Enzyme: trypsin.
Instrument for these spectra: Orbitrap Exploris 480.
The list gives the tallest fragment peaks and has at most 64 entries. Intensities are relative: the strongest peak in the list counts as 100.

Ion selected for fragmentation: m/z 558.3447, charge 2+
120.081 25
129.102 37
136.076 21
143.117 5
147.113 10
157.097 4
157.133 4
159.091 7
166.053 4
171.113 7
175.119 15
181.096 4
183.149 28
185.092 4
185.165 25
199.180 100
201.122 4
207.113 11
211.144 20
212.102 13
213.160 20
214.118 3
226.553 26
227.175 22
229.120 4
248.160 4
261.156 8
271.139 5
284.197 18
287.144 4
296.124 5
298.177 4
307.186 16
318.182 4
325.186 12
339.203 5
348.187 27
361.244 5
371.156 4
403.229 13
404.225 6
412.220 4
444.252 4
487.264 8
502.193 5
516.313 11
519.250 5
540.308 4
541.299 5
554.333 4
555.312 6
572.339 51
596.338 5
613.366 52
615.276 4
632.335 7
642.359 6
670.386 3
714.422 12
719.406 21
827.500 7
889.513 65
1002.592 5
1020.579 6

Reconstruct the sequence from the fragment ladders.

From precursor m/z 558.3447 and charge 2+, the neutral mass comes to 1114.675 Da.

y ladder as read from the C-terminus, with water plus a proton (19.018) as the base:
y1 147.113: +128.095 = K
y2 248.160: +101.047 = T
y3 361.244: +113.084 = L/I
y5 572.339: +211.095 = maybe N + P; order not shown
y6 719.406: +147.067 = F
y8 889.513: +170.107 = maybe A + V, or G + L/I; order not shown
y9 1002.592: +113.079 = L/I
Final y -> MH+: 113.09 = L/I

With a proton (1.007) as the starting point, the b ladder from the N-terminus reads:
b2 227.175: +226.168 = tentatively L/I + L/I
b3 284.197: +57.022 = G

From b 284.197, y 719.406 and the neutral mass: 113.09 = L/I

Reading, N- to C-terminus: LLGLF[gap 211.095]LTK (unresolved stretches are given as masses). I and L are not distinguished.

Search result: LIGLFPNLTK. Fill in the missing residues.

- PN: calculated 211.096, observed 211.095
Calculated mass 1114.675 Da; observed 1114.675 Da.

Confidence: 0.99
Annotation: F immonium (120.081), y1-H2O (129.102), y1 (147.113), a2 (199.180), b2 (227.175), y2 (248.160), b3 (284.197), internal GLF (318.182), internal PNL (325.186), y3 (361.244), y5-H2O (554.333), y5-NH3 (555.312), y5 (572.339), y6 (719.406), y8 (889.513), y9 (1002.592)
Probably mixed in: IVMPSEGMLTPIVER, charge 3, m/z 557.97; its peaks: y1 (175.119), b2 (213.160), y3 (403.229), y4 (516.313), y5 (613.366), y7 (827.500)